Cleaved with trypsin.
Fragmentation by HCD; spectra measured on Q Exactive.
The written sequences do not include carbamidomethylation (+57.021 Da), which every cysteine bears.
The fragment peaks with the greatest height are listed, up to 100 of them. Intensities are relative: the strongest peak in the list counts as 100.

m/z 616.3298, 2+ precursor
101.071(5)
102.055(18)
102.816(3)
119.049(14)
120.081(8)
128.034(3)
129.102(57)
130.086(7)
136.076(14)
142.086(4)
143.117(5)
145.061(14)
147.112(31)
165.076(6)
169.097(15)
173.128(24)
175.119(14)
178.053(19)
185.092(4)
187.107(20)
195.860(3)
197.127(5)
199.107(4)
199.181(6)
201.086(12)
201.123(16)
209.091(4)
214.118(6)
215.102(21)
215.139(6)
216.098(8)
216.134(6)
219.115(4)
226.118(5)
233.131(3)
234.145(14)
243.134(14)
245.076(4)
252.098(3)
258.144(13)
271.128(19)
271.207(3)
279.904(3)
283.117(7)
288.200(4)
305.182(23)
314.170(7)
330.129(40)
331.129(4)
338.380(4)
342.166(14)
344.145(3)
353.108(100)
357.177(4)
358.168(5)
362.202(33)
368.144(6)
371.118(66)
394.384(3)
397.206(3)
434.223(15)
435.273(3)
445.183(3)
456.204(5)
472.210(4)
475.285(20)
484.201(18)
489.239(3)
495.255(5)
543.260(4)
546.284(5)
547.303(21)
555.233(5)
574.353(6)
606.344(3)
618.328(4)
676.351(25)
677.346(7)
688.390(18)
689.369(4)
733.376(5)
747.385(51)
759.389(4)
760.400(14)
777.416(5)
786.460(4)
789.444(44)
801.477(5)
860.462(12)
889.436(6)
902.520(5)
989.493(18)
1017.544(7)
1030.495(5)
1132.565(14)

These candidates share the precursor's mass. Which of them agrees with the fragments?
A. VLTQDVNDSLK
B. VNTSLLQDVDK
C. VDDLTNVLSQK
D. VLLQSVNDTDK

C, peptide VDDLTNVLSQK. Matched b and y ions by option: 2 for A, 3 for B, 11 for C and 2 for D.

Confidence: 0.99
Fragment matches: [(101.071, "imm. Q"), (129.102, "y1-H2O"), (130.086, "y1-NH3"), (147.112, "y1"), (187.107, "a2"), (215.102, "b2"), (258.144, "y2-NH3"), (330.129, "b3"), (344.145, "internal DDL"), (362.202, "y3"), (475.285, "y4"), (574.353, "y5"), (688.390, "y6"), (789.444, "y7"), (902.520, "y8"), (1017.544, "y9"), (1132.565, "y10")]